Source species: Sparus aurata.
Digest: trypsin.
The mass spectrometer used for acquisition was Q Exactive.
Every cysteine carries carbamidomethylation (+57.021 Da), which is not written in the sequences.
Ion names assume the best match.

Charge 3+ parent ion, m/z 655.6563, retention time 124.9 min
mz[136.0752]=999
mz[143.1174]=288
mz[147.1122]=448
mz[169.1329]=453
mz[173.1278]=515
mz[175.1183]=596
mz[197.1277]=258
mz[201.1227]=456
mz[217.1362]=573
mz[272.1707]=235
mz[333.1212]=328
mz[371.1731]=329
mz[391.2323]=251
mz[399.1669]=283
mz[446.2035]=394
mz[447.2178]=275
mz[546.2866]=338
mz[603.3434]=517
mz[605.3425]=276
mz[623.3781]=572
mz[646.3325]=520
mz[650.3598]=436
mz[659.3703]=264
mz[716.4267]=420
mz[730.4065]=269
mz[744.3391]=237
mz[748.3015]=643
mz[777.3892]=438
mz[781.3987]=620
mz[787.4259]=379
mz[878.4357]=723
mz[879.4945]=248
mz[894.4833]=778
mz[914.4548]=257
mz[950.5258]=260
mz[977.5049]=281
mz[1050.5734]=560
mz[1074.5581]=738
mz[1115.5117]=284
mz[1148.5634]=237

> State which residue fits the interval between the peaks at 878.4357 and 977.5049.
Gap of 99.0692 observed, consistent with residue mass 99.0684 for valine (V).

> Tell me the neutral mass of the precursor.
1963.947 Da, the result of (m/z minus 1.00728) times 3.

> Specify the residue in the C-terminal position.
The residue is arginine (R).

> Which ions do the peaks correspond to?
y1: 175.1183
b3: 333.1212
b4: 446.2035
y5: 605.3425
y7: 777.3892
y8: 878.4357
y9: 977.5049
y10: 1074.5581

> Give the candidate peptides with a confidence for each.
1. CTALPSNFPVTGDMVSLR - confident
Further peaks fit a co-eluting peptide: DKDQTVGLGVAYIANSIAK, 3+, precursor 655.02. Ions: y1 147.1122, y6 603.3434, y7 716.4267, y8 879.4945, b9 914.4548, y9 950.5258